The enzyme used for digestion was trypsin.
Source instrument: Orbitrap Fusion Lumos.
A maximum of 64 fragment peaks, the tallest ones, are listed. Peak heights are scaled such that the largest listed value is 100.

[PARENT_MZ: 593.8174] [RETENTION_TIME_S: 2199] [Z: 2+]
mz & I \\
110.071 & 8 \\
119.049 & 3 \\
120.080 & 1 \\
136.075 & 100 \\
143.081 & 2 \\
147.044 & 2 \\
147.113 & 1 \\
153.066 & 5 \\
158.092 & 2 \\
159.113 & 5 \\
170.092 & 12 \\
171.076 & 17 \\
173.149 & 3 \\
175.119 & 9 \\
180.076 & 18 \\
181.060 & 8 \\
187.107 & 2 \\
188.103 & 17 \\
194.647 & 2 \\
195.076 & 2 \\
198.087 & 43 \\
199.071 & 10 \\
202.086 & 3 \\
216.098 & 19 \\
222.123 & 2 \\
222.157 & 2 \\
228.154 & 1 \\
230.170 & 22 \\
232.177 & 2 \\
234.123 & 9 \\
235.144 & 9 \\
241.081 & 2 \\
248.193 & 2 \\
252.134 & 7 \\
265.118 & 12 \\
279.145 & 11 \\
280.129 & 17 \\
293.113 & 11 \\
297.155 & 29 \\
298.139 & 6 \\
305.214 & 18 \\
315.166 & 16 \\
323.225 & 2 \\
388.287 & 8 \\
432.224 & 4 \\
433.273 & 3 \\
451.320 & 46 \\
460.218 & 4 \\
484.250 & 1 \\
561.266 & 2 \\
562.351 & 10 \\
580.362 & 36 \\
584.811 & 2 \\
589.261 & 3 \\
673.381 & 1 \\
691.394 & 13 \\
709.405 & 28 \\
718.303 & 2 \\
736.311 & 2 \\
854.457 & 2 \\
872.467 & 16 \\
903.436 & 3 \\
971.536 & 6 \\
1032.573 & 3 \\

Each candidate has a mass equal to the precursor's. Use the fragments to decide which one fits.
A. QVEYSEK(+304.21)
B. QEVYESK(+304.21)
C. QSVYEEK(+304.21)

Answer: C
Match counts for b and y ions: 3 for A, 2 for B and 8 for C.

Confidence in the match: 99%
Assigned peaks: 136.075 -> imm Y | 451.320 -> y1 | 198.087 -> b2-H2O | 580.362 -> y2 | 297.155 -> b3-H2O | 709.405 -> y3 | 216.098 -> b2 | 305.214 -> cleaved tag | 188.103 -> a2 | 872.467 -> y4 | 315.166 -> b3 | 691.394 -> y3-H2O | 265.118 -> int(YE-CO) | 293.113 -> int(YE) | 199.071 -> b2-NH3 | 562.351 -> y2-H2O | 971.536 -> y5 | 298.139 -> b3-NH3 | 159.113 -> int(SV-CO) | 460.218 -> b4-H2O | 589.261 -> b5-H2O | 718.303 -> b6-H2O | 736.311 -> b6 | 584.811 -> p-H2O++ | 187.107 -> int(SV) | 854.457 -> y4-H2O